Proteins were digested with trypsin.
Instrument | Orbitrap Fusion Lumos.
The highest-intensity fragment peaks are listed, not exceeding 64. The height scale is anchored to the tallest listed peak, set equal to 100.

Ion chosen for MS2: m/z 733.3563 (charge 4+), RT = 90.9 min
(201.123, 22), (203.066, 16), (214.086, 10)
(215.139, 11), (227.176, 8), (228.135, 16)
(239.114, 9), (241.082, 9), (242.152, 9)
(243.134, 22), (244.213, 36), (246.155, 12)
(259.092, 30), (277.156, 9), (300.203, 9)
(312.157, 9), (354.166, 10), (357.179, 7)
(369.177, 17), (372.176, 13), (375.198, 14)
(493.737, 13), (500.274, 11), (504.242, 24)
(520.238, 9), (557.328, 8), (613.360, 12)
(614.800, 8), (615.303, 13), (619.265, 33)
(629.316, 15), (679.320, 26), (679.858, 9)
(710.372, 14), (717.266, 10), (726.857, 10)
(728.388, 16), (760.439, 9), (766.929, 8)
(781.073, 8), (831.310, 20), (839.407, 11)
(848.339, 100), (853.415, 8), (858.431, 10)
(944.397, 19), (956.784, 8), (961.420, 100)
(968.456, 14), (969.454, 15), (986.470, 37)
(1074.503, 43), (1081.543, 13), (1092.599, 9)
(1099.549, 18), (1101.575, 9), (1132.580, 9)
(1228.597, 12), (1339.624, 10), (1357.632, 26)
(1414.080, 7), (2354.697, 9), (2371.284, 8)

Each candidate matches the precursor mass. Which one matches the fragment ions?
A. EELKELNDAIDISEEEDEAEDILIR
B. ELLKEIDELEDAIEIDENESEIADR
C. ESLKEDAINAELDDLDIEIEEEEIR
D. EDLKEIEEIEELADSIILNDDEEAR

Answer: D

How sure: 99%
What each peak is: {"961.420": "y8", "848.339": "y7", "1074.503": "y9", "986.470": "b8", "619.265": "y5", "259.092": "EE internal", "1357.632": "b11", "679.320": "b11++", "504.242": "y4", "243.134": "EI internal", "201.123": "SI internal", "831.310": "y7-NH3", "944.397": "y8-NH3", "1099.549": "b9", "728.388": "b6", "203.066": "DS internal", "228.135": "LN internal", "969.454": "b8-NH3", "710.372": "b6-H2O", "375.198": "y3", "968.456": "b8-H2O", "615.303": "b5", "372.176": "EIE internal", "1081.543": "b9-H2O", "493.737": "b8++", "246.155": "y2", "1228.597": "b10", "215.139": "EI-CO internal", "500.274": "KEIE internal", "839.407": "b7-H2O", "726.857": "b12-H2O++", "1339.624": "b11-H2O", "858.431": "y22+++", "717.266": "y6-NH3", "354.166": "EIE-H2O internal", "241.082": "EE-H2O internal", "614.800": "b10++", "227.176": "II internal"}